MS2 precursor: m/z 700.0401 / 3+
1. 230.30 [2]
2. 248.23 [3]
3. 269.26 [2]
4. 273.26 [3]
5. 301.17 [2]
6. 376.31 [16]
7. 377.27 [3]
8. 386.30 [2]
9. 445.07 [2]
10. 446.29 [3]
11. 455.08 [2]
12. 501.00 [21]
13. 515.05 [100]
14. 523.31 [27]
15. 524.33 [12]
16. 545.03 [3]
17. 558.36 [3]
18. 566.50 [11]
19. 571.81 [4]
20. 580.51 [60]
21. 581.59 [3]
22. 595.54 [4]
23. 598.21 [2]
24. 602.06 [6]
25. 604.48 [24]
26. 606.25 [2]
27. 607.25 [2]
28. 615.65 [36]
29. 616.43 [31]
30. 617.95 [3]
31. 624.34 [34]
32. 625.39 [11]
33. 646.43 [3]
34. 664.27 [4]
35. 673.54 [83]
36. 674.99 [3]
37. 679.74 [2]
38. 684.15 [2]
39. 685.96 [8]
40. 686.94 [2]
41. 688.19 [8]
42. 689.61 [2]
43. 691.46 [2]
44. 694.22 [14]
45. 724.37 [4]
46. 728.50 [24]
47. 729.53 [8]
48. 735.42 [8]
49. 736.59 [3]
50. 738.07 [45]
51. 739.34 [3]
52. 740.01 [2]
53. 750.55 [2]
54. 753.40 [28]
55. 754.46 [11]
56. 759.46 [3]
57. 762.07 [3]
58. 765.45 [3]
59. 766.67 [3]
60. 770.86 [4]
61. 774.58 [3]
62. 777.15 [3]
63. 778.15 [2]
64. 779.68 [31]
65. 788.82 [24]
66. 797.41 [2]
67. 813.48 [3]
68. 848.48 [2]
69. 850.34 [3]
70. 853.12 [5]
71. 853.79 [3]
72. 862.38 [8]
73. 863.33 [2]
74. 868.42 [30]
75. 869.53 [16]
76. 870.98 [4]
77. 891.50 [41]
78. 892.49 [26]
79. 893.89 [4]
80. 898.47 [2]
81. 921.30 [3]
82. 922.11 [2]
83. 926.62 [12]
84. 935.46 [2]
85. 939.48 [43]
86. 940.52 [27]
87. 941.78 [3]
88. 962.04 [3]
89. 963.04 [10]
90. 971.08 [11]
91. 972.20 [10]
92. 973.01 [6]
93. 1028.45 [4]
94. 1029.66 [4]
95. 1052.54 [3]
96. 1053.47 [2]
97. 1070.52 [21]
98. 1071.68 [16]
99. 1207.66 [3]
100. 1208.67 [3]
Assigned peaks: 376.31 is y1 | 523.31 is y2 | 624.34 is y3 | 753.40 is y4 | 868.42 is y5 | 939.48 is y6 | 1070.52 is y7 | 1207.66 is y8 | 604.48 is y8 2+ | 685.96 is y9 2+ | 770.86 is y11 2+ | 558.36 is b3 | 728.50 is b5 | 891.50 is b6 | 515.05 is b7 2+ | 580.51 is b8 2+ | 615.65 is b9 2+ | 673.54 is b10 2+ | 738.07 is b11 2+ | 788.82 is b12 2+ | 735.42 is y4-H2O | 1052.54 is y7-H2O | 694.22 is prec-H2O 3+ | 524.33 is y2 13C | 625.39 is y3 13C | 729.53 is b5 13C | 736.59 is y4-H2O 13C | 754.46 is y4 13C | 869.53 is y5 13C | 892.49 is b6 13C | 940.52 is y6 13C | 1053.47 is y7-H2O 13C | 1071.68 is y7 13C
Call: (tmt)-TNLGIYHMADETFK(tmt) (very high, 99%)
Chemical formula: C89[13C]8H150N20[15N]2O27S
Calculated mass: 2097.0971 Da
Protein match: Trafficking protein particle complex subunit 8 (PAPYR_5739, A0ABQ8UJE2)
Position in protein: 244-257
Taxon: Paratrimastix pyriformis
Observed mass: 2097.098 Da

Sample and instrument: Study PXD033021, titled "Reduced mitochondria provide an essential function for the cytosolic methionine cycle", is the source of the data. Biological source: Paratrimastix pyriformis. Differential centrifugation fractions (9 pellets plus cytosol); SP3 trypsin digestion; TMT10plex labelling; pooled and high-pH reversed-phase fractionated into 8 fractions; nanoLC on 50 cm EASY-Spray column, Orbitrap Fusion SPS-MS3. Experimental condition: material: cells; tmt channels: differential centrifugation subcellular fractions (LOPIT). Proteolysis was carried out with trypsin. MS instrument: Orbitrap Fusion | fragmentation: CID. Fragment masses are of low resolution, good to about 0.5 m/z.